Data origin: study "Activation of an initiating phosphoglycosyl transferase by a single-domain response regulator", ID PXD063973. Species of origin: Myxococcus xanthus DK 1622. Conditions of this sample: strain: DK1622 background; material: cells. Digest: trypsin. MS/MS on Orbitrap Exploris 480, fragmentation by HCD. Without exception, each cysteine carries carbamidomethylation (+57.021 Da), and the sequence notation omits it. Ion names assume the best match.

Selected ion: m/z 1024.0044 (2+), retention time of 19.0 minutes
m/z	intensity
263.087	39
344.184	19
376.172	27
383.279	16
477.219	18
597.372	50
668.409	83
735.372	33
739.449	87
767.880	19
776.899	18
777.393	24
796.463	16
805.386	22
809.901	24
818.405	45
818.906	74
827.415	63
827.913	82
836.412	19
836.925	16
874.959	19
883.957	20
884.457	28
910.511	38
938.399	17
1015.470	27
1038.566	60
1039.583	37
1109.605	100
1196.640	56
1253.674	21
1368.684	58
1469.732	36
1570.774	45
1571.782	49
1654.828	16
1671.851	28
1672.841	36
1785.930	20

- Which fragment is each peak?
  1109.605: b11, 739.449: b7, 668.409: b6, 827.913: b17-NH3(2+), 827.415: b17-H2O(2+), 1038.566: b10, 1368.684: b14, 1196.640: b12, 597.372: b5, 1571.782: b16 isotope, 1570.774: b16, 263.087: y2, 910.511: b9, 1672.841: b17 isotope, 1469.732: b15, 735.372: b15(2+), 884.457: b18-NH3(2+), 1671.851: b17, 376.172: y3, 777.393: b16-NH3(2+), 1253.674: b13, 883.957: b18-H2O(2+), 344.184: int TLE, 836.412: b17(2+), 477.219: y4, 776.899: b16-H2O(2+), 938.399: y9, 383.279: b3, 1654.828: b17-NH3, 796.463: b8

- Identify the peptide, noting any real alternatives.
  LLRDVAAGNQASGDTTTLED
Probability correct: 0.99
Other candidates: none in contention

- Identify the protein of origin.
  Acetyl-coenzyme A synthetase (acsA, Q1D984), residues 627 to 646.

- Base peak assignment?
  It is b11 at m/z 1109.605: the first 11 residues (LLRDVAAGNQA), charge 1+.

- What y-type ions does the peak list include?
  y2, y3, y4 and y9.